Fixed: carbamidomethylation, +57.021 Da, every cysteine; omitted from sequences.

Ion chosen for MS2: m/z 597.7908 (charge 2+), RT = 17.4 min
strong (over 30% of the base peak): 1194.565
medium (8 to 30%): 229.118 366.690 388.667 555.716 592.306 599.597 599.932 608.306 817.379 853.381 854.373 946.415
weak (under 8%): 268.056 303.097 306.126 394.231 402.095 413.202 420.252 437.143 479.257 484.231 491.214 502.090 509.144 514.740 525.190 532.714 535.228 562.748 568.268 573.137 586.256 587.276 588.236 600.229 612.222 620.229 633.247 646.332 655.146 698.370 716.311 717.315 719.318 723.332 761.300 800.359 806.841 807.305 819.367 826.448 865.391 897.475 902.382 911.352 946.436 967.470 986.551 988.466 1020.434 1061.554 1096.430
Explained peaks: y5 (587.276), y6 +E (716.311), y7 +H (853.381), b2 +VE (229.118), b4 +IH (479.257), b5 +E (608.306), b9 (1061.554)
Peptide call: VEIHEPAERD
Confidence in the match: 0.98
Mods: none
Formula: C50H79N15O19
Error: -0.5 ppm
Intensity explained: 15%
Bonds covered: 5 of 9
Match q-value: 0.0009
Source protein: Arginine--tRNA ligase (argS, B8H4W0)
Protein's organism: Caulobacter vibrioides
Order not shown by the fragments: V1-E2, P6-R9

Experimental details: The material is from Caulobacter vibrioides NA1000. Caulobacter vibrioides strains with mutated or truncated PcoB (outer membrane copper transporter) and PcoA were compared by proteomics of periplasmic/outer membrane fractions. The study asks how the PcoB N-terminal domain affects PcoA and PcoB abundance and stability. Experimental condition: strain: NA1000; medium: PYE. Enzymatic digestion was performed using trypsin. Acquired on timsTOF Pro.